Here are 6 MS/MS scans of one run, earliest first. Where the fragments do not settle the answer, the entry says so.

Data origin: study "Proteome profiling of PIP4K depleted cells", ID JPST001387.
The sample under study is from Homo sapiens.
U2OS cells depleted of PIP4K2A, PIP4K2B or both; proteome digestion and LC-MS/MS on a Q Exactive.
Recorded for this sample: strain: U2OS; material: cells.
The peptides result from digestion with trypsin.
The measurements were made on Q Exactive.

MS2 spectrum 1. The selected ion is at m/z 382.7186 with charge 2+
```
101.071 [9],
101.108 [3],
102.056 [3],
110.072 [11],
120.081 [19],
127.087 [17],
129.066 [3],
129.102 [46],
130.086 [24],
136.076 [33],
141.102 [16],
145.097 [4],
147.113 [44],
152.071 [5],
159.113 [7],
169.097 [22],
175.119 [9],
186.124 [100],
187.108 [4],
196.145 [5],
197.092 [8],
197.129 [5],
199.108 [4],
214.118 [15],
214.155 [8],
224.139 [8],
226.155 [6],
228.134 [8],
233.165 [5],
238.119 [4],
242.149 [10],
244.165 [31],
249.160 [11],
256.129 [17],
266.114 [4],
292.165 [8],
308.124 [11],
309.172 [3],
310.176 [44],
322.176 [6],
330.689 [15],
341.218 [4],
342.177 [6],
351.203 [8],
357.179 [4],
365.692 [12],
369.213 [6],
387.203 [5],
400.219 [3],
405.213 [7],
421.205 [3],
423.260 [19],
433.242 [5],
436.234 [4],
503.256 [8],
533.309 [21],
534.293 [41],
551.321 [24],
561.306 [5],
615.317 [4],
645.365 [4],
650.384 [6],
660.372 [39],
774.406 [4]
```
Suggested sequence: NVTVFGK (fairly high)
Error: -0.3 ppm
Termini: one end was not made by the enzyme
Marked peaks:
immonium K 101.108
immonium F 120.081
y1-H2O 129.102
y1-NH3 130.086
y1 147.113
a2 186.124
y2-NH3 187.108
b2-NH3 197.092
b2 214.118
y3 351.203
int TVFG 405.213
y4-NH3 433.242
y5-H2O 533.309
y5-NH3 534.293
y5 551.321
b5 561.306
y6 650.384

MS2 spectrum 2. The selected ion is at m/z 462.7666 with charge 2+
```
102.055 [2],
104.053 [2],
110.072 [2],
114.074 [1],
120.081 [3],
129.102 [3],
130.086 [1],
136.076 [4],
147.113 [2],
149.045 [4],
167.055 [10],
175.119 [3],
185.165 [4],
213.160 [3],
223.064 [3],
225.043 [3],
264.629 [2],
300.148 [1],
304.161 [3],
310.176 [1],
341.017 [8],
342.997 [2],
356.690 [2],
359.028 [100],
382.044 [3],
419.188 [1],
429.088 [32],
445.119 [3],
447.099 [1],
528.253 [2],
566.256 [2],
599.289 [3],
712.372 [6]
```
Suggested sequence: IVLAHSER (medium)
Marked peaks:
immonium E 102.055
immonium H 110.072
y1 175.119
a2 185.165
b2 213.160
y4++ 264.629
y5++ 300.148
y2 304.161
y6++ 356.690
y4 528.253
y5 599.289
y6 712.372

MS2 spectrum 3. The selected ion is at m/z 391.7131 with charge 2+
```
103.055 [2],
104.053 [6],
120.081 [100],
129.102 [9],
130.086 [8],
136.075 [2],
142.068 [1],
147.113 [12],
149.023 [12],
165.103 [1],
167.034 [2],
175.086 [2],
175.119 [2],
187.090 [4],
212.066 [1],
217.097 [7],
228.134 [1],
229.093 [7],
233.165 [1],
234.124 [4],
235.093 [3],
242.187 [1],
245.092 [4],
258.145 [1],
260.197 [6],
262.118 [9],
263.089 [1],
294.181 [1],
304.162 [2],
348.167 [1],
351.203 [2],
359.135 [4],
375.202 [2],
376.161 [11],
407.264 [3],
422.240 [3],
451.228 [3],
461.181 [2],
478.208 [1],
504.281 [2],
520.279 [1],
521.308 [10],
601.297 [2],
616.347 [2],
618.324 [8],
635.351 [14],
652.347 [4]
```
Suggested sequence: [Carbamyl]-AFVGAFK (fairly high)
Error: -0.8 ppm
Marked peaks:
immonium F 120.081
y1-H2O 129.102
y1-NH3 130.086
y1 147.113
int VGA 228.134
a2 234.124
b2 262.118
y2 294.181
int FVGA 375.202
y4 422.240
y5-NH3 504.281
y5 521.308

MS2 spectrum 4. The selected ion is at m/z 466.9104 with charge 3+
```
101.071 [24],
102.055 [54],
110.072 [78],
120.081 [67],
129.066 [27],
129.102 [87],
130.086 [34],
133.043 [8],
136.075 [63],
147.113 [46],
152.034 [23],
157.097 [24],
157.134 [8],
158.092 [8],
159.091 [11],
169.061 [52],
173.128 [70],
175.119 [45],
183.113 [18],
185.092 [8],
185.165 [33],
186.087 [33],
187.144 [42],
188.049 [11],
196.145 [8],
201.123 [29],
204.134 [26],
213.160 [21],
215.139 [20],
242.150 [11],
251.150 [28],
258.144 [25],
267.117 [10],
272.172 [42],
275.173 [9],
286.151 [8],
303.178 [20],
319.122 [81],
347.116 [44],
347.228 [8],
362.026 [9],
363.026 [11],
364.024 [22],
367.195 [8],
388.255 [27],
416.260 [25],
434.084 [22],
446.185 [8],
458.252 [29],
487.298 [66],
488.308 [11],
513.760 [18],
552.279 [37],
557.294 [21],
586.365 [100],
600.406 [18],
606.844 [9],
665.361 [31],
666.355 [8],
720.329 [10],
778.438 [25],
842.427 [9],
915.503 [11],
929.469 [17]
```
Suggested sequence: GAGAGRELIYNQK plus a sodium ion in place of a proton (+21.982 Da), site not determined (fairly high)
Marked peaks:
a2 101.071
b2 129.066
y1-H2O 129.102
y1-NH3 130.086
immonium Y 136.075
y1 147.113
a3 158.092
b3 186.087
y2-NH3 258.144
y2 275.173
y4 552.279
y5 665.361
y6 778.438
y7 929.469

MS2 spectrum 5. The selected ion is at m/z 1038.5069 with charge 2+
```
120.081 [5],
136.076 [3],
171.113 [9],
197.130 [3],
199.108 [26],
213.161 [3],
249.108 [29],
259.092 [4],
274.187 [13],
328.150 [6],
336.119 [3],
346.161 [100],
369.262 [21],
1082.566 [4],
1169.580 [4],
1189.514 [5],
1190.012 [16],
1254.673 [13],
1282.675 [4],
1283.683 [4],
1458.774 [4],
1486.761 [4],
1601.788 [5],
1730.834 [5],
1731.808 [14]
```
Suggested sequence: VLRPPGGGSNFSLGFDEPTE (fairly high)
Error: +1.6 ppm
Termini: one end was not made by the enzyme
Marked peaks:
immonium F 120.081
int LG 171.113
int PT 199.108
b2 213.161
y2 249.108
y3-H2O 328.150
y3 346.161
b3 369.262
b11 1082.566
b12 1169.580
b13 1282.675
b13 iso1 1283.683
a15 1458.774
b15 1486.761
b16 1601.788
b17 1730.834

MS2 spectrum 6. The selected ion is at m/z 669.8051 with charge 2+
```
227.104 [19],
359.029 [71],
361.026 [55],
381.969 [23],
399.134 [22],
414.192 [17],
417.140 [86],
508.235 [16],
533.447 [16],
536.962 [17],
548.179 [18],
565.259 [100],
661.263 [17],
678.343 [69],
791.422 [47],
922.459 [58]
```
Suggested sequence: C[Pyro-carbamidomethyl]SSVMLLGMMAR (very low)
Marked peaks:
b4-H2O 399.134
b4 417.140
y4 508.235
b5 548.179
y5 565.259
b6 661.263
y6 678.343
y7 791.422
y8 922.459